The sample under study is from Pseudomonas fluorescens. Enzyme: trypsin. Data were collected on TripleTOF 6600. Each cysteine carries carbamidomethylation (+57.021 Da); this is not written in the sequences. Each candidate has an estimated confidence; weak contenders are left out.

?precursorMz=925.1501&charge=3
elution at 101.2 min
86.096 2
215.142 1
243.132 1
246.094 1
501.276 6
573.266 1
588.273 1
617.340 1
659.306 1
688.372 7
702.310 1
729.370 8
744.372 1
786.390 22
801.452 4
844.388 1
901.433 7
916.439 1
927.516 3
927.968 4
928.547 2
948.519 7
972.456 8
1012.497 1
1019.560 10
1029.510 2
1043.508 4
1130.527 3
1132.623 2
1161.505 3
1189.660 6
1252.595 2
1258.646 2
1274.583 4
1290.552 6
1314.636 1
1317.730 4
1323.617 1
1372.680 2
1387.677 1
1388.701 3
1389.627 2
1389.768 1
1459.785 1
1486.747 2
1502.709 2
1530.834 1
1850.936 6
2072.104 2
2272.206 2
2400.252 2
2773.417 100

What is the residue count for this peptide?
Number of residues: 28.

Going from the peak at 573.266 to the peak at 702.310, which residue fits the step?
The two peaks differ by 129.044; this matches glutamate (E), residue mass 129.043.

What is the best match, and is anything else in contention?
EIMQAEAAAKAEAAAGAGLAFLAENAKR
Certainty: secure, 99%

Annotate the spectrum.
617.340 y5, 688.372 y6 +A, 801.452 y7 +L, 948.519 y8 +F, 1019.560 y9 +A, 1189.660 y11 +GL, 1317.730 y13 +GA, 1459.785 y15 +AA, 1530.834 y16 +A, 2072.104 y22, 2272.206 y24 +AE, 2400.252 y25 +Q, 243.132 b2 +EI, 573.266 b5 +MQA, 702.310 b6 +E, 844.388 b8 +AA, 1043.508 b10 +AK, 1314.636 b13 +AEA, 501.276 y9-H2O++, 215.142 a2, 2773.417 precursor, 86.096 L/I immonium

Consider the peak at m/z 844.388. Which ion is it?
m/z 844.388 is assigned as b8, that is, the first 8 residues (EIMQAEAA), charge 1+.

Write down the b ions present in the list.
b2, b5, b6, b8, b10 and b13.

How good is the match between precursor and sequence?
Theoretical m/z = 925.1482, thus error = +2.0 ppm.

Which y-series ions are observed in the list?
y5, y6, y7, y8, y9, y11, y13, y15, y16, y22, y24 and y25.